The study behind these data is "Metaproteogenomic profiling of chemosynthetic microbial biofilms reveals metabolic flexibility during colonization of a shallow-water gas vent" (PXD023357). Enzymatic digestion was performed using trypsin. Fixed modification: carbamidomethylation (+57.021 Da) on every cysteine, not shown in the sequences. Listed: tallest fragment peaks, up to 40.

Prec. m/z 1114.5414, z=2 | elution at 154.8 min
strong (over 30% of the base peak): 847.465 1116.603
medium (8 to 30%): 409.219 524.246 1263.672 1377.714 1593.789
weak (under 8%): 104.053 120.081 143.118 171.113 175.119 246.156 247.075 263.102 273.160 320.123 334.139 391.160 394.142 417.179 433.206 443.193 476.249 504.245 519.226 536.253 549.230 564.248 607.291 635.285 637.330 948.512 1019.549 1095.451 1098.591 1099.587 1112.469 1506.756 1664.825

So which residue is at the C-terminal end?
R, arginine.

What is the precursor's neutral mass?
Computed: 2227.068 Da. Method: (m/z − 1.00728) × 2.

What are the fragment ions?
175.119 [y1 +R]; 246.156 [y2 +A]; 409.219 [y3 +Y]; 524.246 [y4 +D]; 637.330 [y5 +L]; 847.465 [y7 +PL]; 948.512 [y8 +T]; 1593.789 [y14]; 1664.825 [y15 +A]; 171.113 [b2 +GL]; 417.179 [b4 +MD]; 564.248 [b5 +F]; 635.285 [b6 +A]; 143.118 [a2]; 536.253 [a5]; 607.291 [a6]; 247.075 [internal MD]; 263.102 [internal DF]; 334.139 [internal DFA]; 391.160 [internal ENF]; 394.142 [internal MDF]; 433.206 [internal FPST]; 104.053 [M immonium]; 120.081 [F immonium]

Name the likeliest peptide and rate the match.
1. GLMDFAAENFPSTPLLDYAR (confident, 99%)

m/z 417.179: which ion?
That peak, m/z 417.179, is b4: the first 4 residues (GLMD), charge 1+.

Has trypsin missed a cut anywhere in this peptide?
No site was missed.